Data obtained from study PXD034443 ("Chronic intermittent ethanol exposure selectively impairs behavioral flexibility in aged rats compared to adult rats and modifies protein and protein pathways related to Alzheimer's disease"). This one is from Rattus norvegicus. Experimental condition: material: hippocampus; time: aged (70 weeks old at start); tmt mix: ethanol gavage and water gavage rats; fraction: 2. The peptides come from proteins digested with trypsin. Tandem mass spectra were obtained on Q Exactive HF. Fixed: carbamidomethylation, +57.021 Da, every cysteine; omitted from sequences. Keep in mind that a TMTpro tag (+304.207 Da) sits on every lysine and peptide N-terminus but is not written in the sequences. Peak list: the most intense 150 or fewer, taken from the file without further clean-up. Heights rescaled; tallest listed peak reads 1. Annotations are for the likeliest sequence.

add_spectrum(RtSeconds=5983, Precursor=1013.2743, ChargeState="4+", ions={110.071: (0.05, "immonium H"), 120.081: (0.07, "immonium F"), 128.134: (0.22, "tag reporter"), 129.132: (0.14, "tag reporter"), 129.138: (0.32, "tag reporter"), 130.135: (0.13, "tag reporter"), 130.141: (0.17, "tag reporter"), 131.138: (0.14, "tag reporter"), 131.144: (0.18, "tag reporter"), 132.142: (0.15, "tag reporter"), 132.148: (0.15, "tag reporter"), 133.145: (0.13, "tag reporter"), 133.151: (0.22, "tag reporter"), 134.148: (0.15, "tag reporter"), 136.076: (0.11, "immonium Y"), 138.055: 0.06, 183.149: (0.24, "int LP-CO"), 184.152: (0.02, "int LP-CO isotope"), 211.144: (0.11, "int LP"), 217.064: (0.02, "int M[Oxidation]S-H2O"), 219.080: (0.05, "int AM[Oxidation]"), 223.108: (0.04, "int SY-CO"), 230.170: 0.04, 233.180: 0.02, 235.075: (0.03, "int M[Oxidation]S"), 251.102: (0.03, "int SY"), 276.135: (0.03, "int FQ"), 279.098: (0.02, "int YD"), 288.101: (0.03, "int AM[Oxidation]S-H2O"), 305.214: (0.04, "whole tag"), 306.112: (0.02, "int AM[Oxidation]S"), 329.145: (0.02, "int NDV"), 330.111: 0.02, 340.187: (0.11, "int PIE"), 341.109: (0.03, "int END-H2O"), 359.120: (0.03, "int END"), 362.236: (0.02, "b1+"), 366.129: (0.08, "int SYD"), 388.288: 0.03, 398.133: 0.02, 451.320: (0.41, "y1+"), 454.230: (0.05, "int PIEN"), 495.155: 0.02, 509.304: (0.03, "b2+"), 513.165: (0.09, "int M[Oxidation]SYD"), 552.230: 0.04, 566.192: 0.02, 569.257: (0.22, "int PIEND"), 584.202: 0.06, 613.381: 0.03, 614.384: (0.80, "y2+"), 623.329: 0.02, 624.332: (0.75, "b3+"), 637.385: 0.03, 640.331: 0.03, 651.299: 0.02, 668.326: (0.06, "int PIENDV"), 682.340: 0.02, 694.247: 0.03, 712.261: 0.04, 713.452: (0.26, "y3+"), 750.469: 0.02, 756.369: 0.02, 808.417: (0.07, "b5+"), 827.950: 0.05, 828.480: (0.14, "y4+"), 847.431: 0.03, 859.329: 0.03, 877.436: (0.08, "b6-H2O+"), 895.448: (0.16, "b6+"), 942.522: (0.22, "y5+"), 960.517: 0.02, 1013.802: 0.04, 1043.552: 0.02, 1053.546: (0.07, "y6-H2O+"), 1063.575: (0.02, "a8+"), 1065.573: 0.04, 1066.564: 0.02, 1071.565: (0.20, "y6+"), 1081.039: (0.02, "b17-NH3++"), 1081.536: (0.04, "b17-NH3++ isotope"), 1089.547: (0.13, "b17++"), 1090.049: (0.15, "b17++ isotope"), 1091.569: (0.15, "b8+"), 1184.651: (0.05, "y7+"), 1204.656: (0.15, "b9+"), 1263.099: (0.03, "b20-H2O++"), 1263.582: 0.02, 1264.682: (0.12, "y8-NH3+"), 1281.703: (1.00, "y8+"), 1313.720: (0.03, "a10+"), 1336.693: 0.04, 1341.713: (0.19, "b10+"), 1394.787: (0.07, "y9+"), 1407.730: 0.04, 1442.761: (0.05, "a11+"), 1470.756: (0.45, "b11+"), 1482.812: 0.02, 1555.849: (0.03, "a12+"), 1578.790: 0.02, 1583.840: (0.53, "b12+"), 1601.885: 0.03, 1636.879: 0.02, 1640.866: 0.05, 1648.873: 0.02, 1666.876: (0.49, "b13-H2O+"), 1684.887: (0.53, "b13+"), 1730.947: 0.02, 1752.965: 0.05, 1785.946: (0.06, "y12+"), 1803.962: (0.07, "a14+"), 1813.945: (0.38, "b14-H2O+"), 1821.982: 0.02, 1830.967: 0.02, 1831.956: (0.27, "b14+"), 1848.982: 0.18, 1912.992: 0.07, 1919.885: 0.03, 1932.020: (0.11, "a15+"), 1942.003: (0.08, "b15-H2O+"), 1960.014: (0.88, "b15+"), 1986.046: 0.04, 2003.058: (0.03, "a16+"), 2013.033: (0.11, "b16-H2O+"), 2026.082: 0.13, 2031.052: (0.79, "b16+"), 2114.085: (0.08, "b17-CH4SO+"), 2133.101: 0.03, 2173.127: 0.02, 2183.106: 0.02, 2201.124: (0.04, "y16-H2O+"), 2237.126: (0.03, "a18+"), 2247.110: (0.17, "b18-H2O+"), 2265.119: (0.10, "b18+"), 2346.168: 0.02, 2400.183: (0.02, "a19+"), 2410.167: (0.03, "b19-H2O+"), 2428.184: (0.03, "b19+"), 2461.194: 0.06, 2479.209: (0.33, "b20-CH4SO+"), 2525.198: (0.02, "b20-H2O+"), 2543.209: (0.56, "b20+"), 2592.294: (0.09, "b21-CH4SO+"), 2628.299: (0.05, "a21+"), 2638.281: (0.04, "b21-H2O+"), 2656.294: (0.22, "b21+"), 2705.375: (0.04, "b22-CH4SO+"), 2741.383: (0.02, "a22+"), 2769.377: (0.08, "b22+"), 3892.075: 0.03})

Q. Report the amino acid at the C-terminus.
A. K (lysine).

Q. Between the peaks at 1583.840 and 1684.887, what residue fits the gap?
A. The two peaks differ by 101.047; this matches threonine (T), residue mass 101.048.

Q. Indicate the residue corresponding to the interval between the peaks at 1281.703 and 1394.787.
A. The match is leucine or isoleucine (L/I): gap 113.084, residue mass 113.084.

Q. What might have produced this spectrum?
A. GFDPSSPVLHELTFQAM[Oxidation]SYDLLPIENDVYK [0.99]

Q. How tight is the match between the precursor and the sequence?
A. Expected m/z 1013.2730; deviation +1.3 ppm.

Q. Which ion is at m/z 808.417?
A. The signal at m/z 808.417 corresponds to b5+, namely the first 5 residues (GFDPS), charge 1+.

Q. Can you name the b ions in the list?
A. b1, b2, b3, b5, b6, b8, b9, b10, b11, b12, b13, b14, b15, b16, b17, b18, b19, b20, b21 and b22.